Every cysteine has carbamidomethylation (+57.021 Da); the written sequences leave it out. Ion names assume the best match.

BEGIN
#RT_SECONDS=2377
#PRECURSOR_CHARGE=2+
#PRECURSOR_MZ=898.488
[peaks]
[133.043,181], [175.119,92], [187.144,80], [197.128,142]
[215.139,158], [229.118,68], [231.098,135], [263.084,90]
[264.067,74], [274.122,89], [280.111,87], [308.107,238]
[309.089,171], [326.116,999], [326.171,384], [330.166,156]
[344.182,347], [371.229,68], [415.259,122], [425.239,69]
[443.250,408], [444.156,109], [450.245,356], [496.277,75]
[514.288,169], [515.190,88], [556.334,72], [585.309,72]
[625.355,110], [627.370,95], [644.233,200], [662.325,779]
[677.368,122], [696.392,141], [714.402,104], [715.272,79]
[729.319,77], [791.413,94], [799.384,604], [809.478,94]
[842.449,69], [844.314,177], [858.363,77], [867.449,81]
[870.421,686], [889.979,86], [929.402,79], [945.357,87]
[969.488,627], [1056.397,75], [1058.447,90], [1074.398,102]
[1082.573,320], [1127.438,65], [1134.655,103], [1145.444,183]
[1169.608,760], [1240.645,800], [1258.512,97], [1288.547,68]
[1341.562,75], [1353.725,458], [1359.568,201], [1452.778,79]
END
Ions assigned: 175.119 (y1 +R); 450.245 (y3 +FQ); 662.325 (y5 +PD); 799.384 (y6 +H); 870.421 (y7 +A); 969.488 (y8 +V); 1082.573 (y9 +L); 1169.608 (y10 +S); 585.309 (y10^2+); 1240.645 (y11 +A); 1353.725 (y12 +L); 677.368 (y12^2+); 215.139 (b2 +IT); 344.182 (b3 +E); 443.250 (b4 +V); 556.334 (b5 +L); 627.370 (b6 +A); 714.402 (b7 +S); 1134.655 (b11); 197.128 (b2-H2O); 326.171 (b3-H2O); 425.239 (b4-H2O); 696.392 (b7-H2O); 809.478 (b8-H2O); 187.144 (a2); 889.979 (p-NH3^2+); 229.118 (internal EV); 231.098 (internal TE); 330.166 (internal TEV); 371.229 (internal VLAS)
Best match: ITEVLASLVAHPDFQR
Match confidence: very strong, 99%
PTMs: none
Chemical formula: C81H130N22O24
Matched intensity: 64%
Protein: 2-oxoglutarate and iron-dependent oxygenase JMJD4 (JMJD4, Q9H9V9)
Position in protein: 375-390
Species: Homo sapiens
Neutral mass: 1794.961 Da

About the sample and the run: The analysed material came from Homo sapiens. Conditions of this sample: run type: fraction series; strain: Hep3B; material: cells; health: hepatocellular carcinoma; method: Q Exactive, data-dependent LC-MS/MS; fraction: fraction 19. MS/MS fragmentation: HCD.